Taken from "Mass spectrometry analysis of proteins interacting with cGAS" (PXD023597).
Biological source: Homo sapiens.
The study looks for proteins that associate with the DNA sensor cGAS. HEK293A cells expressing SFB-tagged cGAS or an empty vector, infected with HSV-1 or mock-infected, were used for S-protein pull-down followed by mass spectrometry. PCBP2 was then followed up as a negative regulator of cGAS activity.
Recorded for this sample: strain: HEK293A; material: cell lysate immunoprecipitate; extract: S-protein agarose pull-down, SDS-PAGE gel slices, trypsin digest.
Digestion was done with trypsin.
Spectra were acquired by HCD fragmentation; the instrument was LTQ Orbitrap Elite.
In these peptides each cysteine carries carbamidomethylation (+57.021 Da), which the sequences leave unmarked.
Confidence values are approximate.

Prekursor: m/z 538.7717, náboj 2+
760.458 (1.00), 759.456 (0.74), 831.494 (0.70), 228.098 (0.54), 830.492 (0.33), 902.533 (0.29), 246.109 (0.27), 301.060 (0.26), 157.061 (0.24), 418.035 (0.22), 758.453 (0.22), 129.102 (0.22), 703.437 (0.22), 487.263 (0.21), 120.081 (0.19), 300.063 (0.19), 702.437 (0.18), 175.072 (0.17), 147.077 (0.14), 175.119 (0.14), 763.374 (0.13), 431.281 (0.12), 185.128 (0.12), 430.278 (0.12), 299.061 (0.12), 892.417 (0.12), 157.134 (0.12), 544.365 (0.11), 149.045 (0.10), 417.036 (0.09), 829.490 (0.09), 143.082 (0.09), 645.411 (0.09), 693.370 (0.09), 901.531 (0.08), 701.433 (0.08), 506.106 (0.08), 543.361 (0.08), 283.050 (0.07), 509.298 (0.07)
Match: LAQ(+0.98)FEPSQR [75%]
Observed mass: 1075.529 Da
Peak identities: y1 +R at 175.12, y4 +PSQ at 487.26, y6 +FE at 763.37, y7 +Q(+0.98) at 892.42, b2 +LA at 185.13, a2 at 157.13, imm(F) at 120.08